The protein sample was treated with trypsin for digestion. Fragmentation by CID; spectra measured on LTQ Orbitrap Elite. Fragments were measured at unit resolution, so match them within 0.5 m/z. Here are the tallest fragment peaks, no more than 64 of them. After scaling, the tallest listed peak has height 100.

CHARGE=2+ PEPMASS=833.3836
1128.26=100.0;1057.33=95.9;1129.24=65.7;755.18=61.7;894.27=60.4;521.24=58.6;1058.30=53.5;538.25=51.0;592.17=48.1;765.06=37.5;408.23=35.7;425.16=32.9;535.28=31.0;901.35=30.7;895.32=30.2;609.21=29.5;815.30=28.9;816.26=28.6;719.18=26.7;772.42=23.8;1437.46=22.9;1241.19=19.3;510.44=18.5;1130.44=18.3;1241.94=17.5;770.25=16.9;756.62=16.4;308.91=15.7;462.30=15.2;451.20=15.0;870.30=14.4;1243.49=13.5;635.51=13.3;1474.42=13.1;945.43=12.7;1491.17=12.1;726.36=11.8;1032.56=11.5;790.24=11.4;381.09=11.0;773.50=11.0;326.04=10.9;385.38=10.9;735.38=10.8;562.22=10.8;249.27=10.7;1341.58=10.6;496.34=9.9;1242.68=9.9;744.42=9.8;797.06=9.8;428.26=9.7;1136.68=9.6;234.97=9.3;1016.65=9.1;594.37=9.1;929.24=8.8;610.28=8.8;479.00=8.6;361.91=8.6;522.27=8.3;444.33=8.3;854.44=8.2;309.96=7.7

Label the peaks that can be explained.
b3-NH3 (308.91), b3 (326.04), b4-NH3 (408.23), b4 (425.16), b5-NH3 (521.24), b5-NH3 13C (522.27), y4 (535.28), b5 (538.25), b6-NH3 (592.17), b6 (609.21), b6 13C (610.28), y12++ (719.18), y6 (765.06), b7 (772.42), b7 13C (773.50), y7 (894.27), y7 13C (895.32), b8 (901.35), y8 (1057.33), y8 13C (1058.30), y9 (1128.26), y9 13C (1129.24), y12 (1437.46), b13-NH3 (1474.42)

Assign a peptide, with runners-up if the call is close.
NNPVIAYEDDC[Carbamidomethyl]VTR
Conf.: very strong

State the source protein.
Ethanolamine ammonia-lyase large subunit (eutB, P0AEJ7), residues 61 to 74.